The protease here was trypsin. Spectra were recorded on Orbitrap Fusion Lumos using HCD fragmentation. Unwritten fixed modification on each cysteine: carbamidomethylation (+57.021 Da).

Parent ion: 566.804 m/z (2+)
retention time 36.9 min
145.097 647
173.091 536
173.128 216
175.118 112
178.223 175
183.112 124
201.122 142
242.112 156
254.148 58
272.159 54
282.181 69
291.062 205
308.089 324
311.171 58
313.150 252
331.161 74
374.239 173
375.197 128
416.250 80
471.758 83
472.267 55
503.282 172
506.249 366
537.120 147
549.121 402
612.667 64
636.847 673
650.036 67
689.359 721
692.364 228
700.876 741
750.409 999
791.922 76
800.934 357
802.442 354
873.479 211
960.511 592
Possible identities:
#1 TASAIWQ(+0.98)GGLK (0.99)
Modified residues: deamidation on Q7 | Monoisotopic mass: 1131.5924 Da | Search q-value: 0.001
Fragment annotation: [(689.359, "y6+"), (145.097, "a2+"), (960.511, "y9+"), (173.091, "b2+"), (802.442, "y7+"), (313.150, "b4-H2O+"), (873.479, "y8+"), (374.239, "y4+"), (503.282, "y5+"), (242.112, "b3-H2O+"), (471.758, "y9-H2O++"), (331.161, "b4+"), (254.148, "int. SAI-H2O"), (272.159, "int. SAI")]